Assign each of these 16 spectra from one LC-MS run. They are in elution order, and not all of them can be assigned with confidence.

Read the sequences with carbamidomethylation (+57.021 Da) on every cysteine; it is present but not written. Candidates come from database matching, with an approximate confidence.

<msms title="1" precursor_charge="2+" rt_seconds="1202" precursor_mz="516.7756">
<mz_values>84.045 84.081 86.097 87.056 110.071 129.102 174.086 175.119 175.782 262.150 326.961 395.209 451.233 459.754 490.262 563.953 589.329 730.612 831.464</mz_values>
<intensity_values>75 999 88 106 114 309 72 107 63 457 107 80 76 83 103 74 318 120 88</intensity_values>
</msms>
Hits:
1) NSK[GG]VLDSR (firm)
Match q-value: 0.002
Interpreted peaks:
175.119 y1
262.150 y2
490.262 y4
589.329 y5
831.464 y6
459.754 y7^2
87.056 a1
174.086 a2
86.097 imm. L/I

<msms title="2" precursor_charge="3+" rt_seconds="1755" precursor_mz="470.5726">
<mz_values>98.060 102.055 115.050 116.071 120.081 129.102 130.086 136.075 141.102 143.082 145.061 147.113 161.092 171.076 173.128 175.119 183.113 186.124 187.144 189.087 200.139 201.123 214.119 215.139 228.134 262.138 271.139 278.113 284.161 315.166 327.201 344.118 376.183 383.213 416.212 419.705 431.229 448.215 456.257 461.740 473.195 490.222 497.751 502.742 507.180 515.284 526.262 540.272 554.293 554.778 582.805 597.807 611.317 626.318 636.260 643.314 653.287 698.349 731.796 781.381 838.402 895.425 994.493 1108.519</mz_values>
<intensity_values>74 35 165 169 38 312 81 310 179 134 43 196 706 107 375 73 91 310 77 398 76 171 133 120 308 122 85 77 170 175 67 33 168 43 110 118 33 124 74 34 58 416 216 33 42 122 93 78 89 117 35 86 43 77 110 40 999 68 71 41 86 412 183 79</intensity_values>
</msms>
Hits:
1) NLSTQSKK[GG]M[Oxidation]DK (tentative)
2) NLSTQSK[GG]KM[Oxidation]DK (speculative)
Interpreted peaks, assuming the first:
147.113 y1
262.138 y2
994.493 y7
497.751 y7^2
228.134 b2
315.166 b3
416.212 b4
129.102 y1-18
130.086 y1-17
526.262 b5-18
200.139 a2

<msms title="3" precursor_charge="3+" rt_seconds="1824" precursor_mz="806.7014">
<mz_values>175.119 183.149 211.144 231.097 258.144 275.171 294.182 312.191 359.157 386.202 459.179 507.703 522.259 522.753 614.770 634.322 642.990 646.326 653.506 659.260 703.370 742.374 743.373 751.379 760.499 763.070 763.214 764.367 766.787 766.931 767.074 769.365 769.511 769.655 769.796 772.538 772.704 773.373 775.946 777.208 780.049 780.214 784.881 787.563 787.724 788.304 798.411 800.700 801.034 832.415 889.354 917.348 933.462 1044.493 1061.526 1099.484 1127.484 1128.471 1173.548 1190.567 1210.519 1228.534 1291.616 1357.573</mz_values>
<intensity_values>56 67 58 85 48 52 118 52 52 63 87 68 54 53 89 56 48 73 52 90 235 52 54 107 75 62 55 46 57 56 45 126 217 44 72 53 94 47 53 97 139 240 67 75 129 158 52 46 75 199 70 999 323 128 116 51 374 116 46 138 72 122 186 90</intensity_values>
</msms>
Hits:
1) DREEEEEPLTEQTEGK[GG]EQK (firm)
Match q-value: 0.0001
Interpreted peaks:
275.171 y2
703.370 y5
832.415 y6
933.462 y7
1061.526 y8
1190.567 y9
1291.616 y10
751.379 y12^2
659.260 b5
788.304 b6
917.348 b7
459.179 b7^2
507.703 b8^2
1127.484 b9
1228.534 b10
614.770 b10^2
1357.573 b11
258.144 y2-17
386.202 y3-18
1044.493 y8-17
522.259 y8-18^2
522.753 y8-17^2
1173.548 y9-17
742.374 y12-18^2
1210.519 b10-18
889.354 a7
1099.484 a9
800.700 prec-18^3
801.034 prec-17^3
183.149 internal PL-28
211.144 internal PL
231.097 internal TE
294.182 internal PLT-18
312.191 internal PLT
359.157 internal TEQ

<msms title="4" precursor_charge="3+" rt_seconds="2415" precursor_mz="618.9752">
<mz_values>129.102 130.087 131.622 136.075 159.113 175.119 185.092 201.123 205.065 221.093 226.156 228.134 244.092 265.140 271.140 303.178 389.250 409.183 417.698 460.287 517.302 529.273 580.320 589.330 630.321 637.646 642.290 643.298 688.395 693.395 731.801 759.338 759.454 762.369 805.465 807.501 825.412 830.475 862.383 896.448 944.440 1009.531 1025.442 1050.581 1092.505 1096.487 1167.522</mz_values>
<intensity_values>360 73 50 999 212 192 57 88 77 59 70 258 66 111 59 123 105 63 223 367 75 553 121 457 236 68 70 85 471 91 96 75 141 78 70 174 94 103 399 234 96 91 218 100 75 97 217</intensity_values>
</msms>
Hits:
1) GAFHTQGYYAAVEAK[GG]K (firm)
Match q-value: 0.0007
Interpreted peaks:
389.250 y2
460.287 y3
589.330 y4
688.395 y5
830.475 y7
642.290 b6
862.383 b8
1025.442 b9
1096.487 b10
1167.522 b11
129.102 y1-18
130.087 y1-17
221.093 internal GY
136.075 imm. Y

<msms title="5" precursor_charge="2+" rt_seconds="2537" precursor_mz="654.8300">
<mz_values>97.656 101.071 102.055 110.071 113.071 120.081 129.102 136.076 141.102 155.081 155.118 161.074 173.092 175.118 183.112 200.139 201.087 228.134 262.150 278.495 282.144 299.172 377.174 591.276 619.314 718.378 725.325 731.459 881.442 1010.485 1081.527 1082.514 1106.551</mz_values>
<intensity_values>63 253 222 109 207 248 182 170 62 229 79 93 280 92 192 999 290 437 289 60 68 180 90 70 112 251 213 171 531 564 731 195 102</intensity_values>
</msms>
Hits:
1) NLAEYVK[GG]DSR (firm)
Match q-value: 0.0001
Interpreted peaks:
175.118 y1
262.150 y2
377.174 y3
619.314 y4
718.378 y5
881.442 y6
1010.485 y7
1081.527 y8
228.134 b2
299.172 b3
591.276 b5
282.144 b3-17
200.139 a2
173.092 internal AE-28
201.087 internal AE
102.055 imm. E
136.076 imm. Y

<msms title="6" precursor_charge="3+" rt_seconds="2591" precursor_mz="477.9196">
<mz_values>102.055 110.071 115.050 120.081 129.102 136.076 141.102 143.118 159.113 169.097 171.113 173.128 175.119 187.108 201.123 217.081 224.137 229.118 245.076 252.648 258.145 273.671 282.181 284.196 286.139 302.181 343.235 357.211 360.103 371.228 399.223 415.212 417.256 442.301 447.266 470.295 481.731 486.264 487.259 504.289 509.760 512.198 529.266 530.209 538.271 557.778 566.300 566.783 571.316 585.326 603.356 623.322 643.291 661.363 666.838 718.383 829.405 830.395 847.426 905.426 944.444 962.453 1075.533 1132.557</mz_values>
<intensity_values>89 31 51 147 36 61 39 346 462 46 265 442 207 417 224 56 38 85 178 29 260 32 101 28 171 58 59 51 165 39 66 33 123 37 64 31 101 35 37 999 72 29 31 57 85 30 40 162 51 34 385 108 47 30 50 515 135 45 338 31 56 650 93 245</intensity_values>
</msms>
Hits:
1) VSLGLDEDVSK[GG]R (firm)
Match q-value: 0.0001
Interpreted peaks:
175.119 y1
417.256 y2
504.289 y3
252.648 y3^2
603.356 y4
302.181 y4^2
718.383 y5
847.426 y6
962.453 y7
481.731 y7^2
1075.533 y8
538.271 y8^2
1132.557 y9
566.783 y9^2
623.322 y10^2
666.838 y11^2
187.108 b2
357.211 b4
470.295 b5
585.326 b6
487.259 y3-17
830.395 y6-17
415.212 y6-18^2
944.444 y7-18
529.266 y8-18^2
557.778 y9-18^2
169.097 b2-18
282.181 b3-18
159.113 a2
442.301 a5
143.118 internal LG-28
171.113 internal LG
173.128 internal SL-28
201.123 internal SL
217.081 internal DE-28
229.118 internal LD
245.076 internal DE
258.145 internal SLG
284.196 internal LGL
286.139 internal GLD
360.103 internal DED
371.228 internal SLGL
399.223 internal LGLD
102.055 imm. E

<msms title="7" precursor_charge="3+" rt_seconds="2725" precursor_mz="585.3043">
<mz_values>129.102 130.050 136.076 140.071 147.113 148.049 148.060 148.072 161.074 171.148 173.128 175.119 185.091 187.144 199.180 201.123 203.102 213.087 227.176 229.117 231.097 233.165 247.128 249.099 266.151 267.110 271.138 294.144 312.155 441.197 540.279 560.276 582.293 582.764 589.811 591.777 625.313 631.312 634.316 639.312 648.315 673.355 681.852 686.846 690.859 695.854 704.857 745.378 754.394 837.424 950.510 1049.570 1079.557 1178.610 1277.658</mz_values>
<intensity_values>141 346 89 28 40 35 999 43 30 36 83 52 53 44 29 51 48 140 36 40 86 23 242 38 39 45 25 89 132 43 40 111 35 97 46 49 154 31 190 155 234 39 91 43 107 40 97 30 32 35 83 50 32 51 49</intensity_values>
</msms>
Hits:
1) ETVEK[GG]ENTHLIVVE (good)
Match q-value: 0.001
Interpreted peaks:
148.060 y1
247.128 y2
231.097 b2
591.777 b9^2
648.315 b10^2
704.857 b11^2
754.394 b12^2
130.050 y1-18
229.117 y2-18
213.087 b2-18
312.155 b3-18
441.197 b4-18
582.764 b9-18^2
639.312 b10-18^2
695.854 b11-18^2
745.378 b12-18^2
203.102 a2
173.128 internal TV-28
199.180 internal LI-28
201.123 internal TV
227.176 internal LI

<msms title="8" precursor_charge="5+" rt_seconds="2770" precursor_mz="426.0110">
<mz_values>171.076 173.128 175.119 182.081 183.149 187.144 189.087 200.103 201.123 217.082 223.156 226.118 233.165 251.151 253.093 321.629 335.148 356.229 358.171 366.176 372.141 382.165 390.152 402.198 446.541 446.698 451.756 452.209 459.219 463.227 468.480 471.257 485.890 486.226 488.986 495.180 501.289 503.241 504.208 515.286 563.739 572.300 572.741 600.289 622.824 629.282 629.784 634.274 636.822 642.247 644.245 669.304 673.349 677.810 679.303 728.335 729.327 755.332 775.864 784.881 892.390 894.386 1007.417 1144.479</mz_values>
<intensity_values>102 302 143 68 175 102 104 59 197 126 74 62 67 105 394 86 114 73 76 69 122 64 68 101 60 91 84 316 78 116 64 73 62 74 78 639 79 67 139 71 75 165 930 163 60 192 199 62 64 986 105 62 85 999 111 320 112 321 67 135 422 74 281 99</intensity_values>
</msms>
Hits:
1) VTDK[GG]LTPIHDHIFCCR (firm)
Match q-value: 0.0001
Interpreted peaks:
175.119 y1
335.148 y2
495.180 y3
642.247 y4
321.629 y4^2
755.332 y5
892.390 y6
446.698 y6^2
1007.417 y7
504.208 y7^2
1144.479 y8
572.741 y8^2
382.165 y8^3
629.282 y9^2
677.810 y10^2
452.209 y10^3
728.335 y11^2
485.890 y11^3
784.881 y12^2
201.123 b2
563.739 y8-18^2
775.864 y12-18^2
173.128 a2
189.087 internal TD-28
217.082 internal TD
223.156 internal IH-28
251.151 internal IH
253.093 internal HD
356.229 internal K[GG]L
358.171 internal DK[GG]
366.176 internal IHD
390.152 internal HDH
459.219 internal TDK[GG]
463.227 internal PIHD
471.257 internal DK[GG]L
572.300 internal TDK[GG]L
600.289 internal PIHDH
486.226 y11^3 13C
629.784 y9^2 13C

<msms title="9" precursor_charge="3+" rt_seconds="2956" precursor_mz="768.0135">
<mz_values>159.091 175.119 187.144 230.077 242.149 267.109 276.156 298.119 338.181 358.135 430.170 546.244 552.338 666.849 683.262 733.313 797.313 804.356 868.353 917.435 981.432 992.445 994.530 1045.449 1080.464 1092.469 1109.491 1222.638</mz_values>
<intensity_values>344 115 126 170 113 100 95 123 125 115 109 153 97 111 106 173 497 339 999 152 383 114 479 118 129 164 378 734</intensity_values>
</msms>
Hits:
1) DNQEK[GG]YSTIQIANMM[Oxidation]EEK (tentative)
2) DNQEK[GG]YSTIQIANM[Oxidation]MEEK (tentative)
Interpreted peaks, assuming the first:
276.156 y2
683.262 y5
797.313 y6
868.353 y7
981.432 y8
1109.491 y9
230.077 b2
358.135 b3
1080.464 b8
733.313 y6-64
804.356 y7-64
917.435 y8-64
1092.469 y9-17
546.244 y9-18^2
242.149 internal IQ

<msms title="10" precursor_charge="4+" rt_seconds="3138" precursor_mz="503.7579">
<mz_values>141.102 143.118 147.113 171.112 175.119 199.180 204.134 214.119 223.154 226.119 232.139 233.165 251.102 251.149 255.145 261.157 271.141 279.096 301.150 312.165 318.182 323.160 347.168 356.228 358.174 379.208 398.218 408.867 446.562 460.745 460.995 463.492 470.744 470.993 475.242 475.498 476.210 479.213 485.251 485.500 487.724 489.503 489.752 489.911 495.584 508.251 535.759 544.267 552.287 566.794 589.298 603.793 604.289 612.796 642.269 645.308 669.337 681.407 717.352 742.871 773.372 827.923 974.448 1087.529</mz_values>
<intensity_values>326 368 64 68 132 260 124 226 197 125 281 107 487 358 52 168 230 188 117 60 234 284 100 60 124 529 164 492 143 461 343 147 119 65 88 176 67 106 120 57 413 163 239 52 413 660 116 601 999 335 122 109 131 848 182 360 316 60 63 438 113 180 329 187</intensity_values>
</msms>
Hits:
1) DK[GG]GIFLHLSNQHEFGR (firm)
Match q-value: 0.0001
Interpreted peaks:
175.119 y1
232.139 y2
379.208 y3
508.251 y4
645.308 y5
323.160 y5^2
773.372 y6
974.448 y8
487.724 y8^2
1087.529 y9
544.267 y9^2
612.796 y10^2
408.867 y10^3
669.337 y11^2
446.562 y11^3
742.871 y12^2
495.584 y12^3
827.923 y14^2
552.287 y14^3
358.174 b2
479.213 y8-17^2
535.759 y9-17^2
603.793 y10-18^2
604.289 y10-17^2
143.118 internal GI-28
171.112 internal GI
223.154 internal LH-28
233.165 internal IF-28
251.149 internal LH
261.157 internal IF
318.182 internal GIF
398.218 internal FLH

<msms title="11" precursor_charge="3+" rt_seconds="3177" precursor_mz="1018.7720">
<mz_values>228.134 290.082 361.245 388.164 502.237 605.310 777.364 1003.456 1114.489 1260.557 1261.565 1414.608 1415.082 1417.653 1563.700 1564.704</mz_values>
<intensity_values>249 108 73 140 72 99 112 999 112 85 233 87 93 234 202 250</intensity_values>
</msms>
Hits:
1) NICEGGEEMDNK[GG]FGVEQPEGDEDLTK (good)
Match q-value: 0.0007
Interpreted peaks:
361.245 y3
605.310 y5
777.364 y7
1003.456 y9
502.237 y9^2
1260.557 y11
1563.700 y14
228.134 b2
388.164 b3
1114.489 y10-17
290.082 internal CE
1564.704 y14 13C

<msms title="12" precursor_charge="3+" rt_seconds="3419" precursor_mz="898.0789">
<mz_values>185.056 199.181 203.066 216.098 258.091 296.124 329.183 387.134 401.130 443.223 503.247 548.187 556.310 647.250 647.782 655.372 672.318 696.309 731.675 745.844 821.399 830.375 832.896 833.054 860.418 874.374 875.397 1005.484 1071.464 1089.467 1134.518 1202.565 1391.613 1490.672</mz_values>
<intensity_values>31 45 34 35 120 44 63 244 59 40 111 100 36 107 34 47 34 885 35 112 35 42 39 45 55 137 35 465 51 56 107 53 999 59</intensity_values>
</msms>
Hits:
1) DSSEEVNLSQIVPCEPSSEEK[GG]SK (firm)
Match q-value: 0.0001
Interpreted peaks:
821.399 y6
1005.484 y8
503.247 y8^2
1134.518 y9
647.782 y10^2
1391.613 y11
696.309 y11^2
1490.672 y12
745.844 y12^2
203.066 b2
548.187 b5
647.250 b6
874.374 b8
1089.467 b10
1202.565 b11
185.056 b2-18
401.130 b4-18
1071.464 b10-18
216.098 internal SQ
258.091 internal PC
329.183 internal LSQ
387.134 internal PCE
443.223 internal NLSQ

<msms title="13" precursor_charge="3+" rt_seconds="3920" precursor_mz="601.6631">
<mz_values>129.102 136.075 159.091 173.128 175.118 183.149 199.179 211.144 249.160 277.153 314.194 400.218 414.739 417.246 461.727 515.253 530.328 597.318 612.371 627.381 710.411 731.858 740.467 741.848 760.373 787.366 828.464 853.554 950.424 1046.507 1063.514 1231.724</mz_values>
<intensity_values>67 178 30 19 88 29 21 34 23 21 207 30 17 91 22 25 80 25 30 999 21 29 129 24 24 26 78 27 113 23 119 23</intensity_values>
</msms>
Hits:
1) NGTGK[GG]SGAYLIPLLER (firm)
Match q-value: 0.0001
Interpreted peaks:
175.118 y1
417.246 y3
530.328 y4
627.381 y5
314.194 y5^2
740.467 y6
853.554 y7
787.366 b8
950.424 b9
1063.514 b10
400.218 y3-17
183.149 internal IP-28
211.144 internal IP
249.160 internal YL-28
277.153 internal YL
136.075 imm. Y

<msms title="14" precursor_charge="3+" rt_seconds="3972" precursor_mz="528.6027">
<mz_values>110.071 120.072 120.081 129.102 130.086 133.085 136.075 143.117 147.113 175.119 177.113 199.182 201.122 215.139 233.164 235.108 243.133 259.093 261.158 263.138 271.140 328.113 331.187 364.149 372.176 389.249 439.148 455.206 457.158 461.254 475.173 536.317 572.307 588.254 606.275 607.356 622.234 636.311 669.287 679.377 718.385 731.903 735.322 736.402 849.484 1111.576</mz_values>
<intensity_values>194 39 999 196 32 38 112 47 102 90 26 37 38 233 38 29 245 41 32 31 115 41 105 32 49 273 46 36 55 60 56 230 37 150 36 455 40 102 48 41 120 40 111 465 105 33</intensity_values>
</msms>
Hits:
1) IEETDFLEAFK[GG]K (firm)
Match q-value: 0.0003
Interpreted peaks:
147.113 y1
389.249 y2
536.317 y3
607.356 y4
736.402 y5
849.484 y6
1111.576 y8
243.133 b2
372.176 b3
588.254 b5
735.322 b6
129.102 y1-18
130.086 y1-17
718.385 y5-18
455.206 b4-18
215.139 a2
233.164 internal FL-28
259.093 internal EE
261.158 internal FL
364.149 internal TDF
120.081 imm. F

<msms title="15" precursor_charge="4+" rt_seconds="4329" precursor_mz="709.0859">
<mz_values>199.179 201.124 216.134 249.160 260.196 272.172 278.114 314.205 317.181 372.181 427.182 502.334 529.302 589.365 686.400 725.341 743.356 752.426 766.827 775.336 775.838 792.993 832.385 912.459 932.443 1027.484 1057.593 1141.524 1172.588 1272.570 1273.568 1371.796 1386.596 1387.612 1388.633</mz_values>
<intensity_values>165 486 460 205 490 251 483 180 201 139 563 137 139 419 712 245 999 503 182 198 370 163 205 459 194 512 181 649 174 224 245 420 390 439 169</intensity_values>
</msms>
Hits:
1) SKTPVDDPMSLLYNMNDCYSK[GG]LK (firm)
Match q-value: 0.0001
Interpreted peaks:
260.196 y2
502.334 y3
589.365 y4
752.426 y5
912.459 y6
1027.484 y7
1141.524 y8
1272.570 y9
1386.596 y10
775.336 y11^2
216.134 b2
317.181 b3
743.356 b7
372.181 b7^2
766.827 y11-17^2
725.341 b7-18
201.124 internal SL
278.114 internal YN
314.205 internal SLL
427.182 internal PVDD
775.838 y11^2 13C
1273.568 y9 13C

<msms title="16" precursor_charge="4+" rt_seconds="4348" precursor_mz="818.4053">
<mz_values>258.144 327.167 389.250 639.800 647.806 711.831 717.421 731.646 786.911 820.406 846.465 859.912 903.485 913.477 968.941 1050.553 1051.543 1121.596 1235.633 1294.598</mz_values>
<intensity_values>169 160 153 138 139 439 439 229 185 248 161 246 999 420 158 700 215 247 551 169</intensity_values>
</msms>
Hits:
1) SGLSQVNQHDIDQLQSDAVNAFGESLQK[GG]K (good)
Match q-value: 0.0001
Interpreted peaks:
389.250 y2
717.421 y5
846.465 y6
903.485 y7
1050.553 y8
1121.596 y9
1235.633 y10
258.144 b3
1294.598 b12
647.806 b12^2
711.831 b13^2
968.941 b18^2
859.912 y15-17^2
327.167 b4-18

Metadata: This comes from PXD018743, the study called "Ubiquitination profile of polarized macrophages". The analysed material came from Mus musculus. The study profiles protein ubiquitination in mouse macrophages polarized by different stimuli. Macrophages treated with PBS (control), LPS (pro-inflammatory) or IL-4 (alternative stimulation) were subjected to ubiquitin-remnant (K-ε-GG) peptide enrichment and label-free LC-MS/MS, one run per condition. The digestion used trypsin. Mass spectrometer: Q Exactive. Fragmentation method: HCD.